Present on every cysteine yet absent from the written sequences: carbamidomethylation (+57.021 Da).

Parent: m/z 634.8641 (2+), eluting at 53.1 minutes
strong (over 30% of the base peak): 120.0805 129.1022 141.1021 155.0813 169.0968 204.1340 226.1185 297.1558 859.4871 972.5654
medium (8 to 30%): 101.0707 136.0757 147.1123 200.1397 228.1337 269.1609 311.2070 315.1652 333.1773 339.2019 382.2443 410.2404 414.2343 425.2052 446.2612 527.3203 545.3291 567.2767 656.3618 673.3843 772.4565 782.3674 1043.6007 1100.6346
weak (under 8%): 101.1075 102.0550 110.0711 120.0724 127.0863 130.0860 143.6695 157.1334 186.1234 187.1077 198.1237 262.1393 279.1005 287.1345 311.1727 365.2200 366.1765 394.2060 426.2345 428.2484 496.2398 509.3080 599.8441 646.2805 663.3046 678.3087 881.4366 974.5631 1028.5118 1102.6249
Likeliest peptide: APGAISVQVLEGK
Confidence: confident
Runners-up: n/a
Elemental formula: C56H97N15O18; Calculated monoisotopic mass: 1267.7136 Da; Mass error: +0.0 ppm; Share of listed intensity explained: 79%; Cleavages seen: 11 of 12
Ions assigned: 101.0707 -> imm. Q, 101.1075 -> imm. K, 102.0550 -> imm. E, 127.0863 -> int. PG-CO, 129.1022 -> y1-H2O, 130.0860 -> y1-NH3, 141.1021 -> a2, 147.1123 -> y1, 155.0813 -> int. PG, 169.0968 -> b2, 186.1234 -> y2-H2O, 187.1077 -> y2-NH3, 198.1237 -> a3, 204.1340 -> y2, 226.1185 -> b3, 228.1337 -> int. VQ, 269.1609 -> a4, 297.1558 -> b4, 315.1652 -> y3-H2O, 333.1773 -> y3, 339.2019 -> int. PGAI, 382.2443 -> a5, 410.2404 -> b5, 414.2343 -> int. SVQV, 426.2345 -> int. PGAIS, 428.2484 -> y4-H2O, 446.2612 -> y4, 527.3203 -> y5-H2O, 545.3291 -> y5, 656.3618 -> y6-NH3, 673.3843 -> y6, 772.4565 -> y7, 859.4871 -> y8, 972.5654 -> y9, 1043.6007 -> y10, 1100.6346 -> y11
Probably co-isolated: AKYDANITFVSQAAYDK (3+, m/z 635.65): 200.1397 -> b2, 262.1393 -> y2, 425.2052 -> y3, 496.2398 -> y4, 567.2767 -> y5, 663.3046 -> b6, 782.3674 -> y7, 881.4366 -> y8

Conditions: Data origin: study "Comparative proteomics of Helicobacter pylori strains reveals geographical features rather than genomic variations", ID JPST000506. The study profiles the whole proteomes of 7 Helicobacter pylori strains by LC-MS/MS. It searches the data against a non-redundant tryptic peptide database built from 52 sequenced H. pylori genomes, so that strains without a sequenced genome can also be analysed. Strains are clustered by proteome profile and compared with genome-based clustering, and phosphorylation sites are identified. Conditions of this sample: organism: Helicobacter pylori. Protease for the digest: trypsin.